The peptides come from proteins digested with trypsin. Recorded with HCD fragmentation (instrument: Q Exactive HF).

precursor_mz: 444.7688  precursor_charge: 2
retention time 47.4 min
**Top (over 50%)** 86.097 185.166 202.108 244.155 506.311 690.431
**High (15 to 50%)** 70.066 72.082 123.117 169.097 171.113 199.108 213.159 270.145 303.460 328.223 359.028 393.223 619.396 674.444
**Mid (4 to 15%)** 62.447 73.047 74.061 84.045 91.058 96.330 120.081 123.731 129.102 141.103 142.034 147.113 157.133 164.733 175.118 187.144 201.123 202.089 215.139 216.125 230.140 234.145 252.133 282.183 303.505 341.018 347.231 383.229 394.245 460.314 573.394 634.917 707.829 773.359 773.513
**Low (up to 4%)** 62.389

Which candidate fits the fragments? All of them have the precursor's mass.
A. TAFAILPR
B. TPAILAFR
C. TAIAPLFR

(B)

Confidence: 0.99
Assigned peaks: 70.066 [imm. P], 74.061 [a1], 86.097 [imm. L/I], 120.081 [imm. F], 141.103 [internal PA-CO], 169.097 [internal PA], 171.113 [a2], 175.118 [y1], 199.108 [b2], 252.133 [b3-H2O], 270.145 [b3], 282.183 [internal PAI], 383.229 [b4], 393.223 [y3], 394.245 [y7(2+)], 506.311 [y4], 619.396 [y5], 690.431 [y6]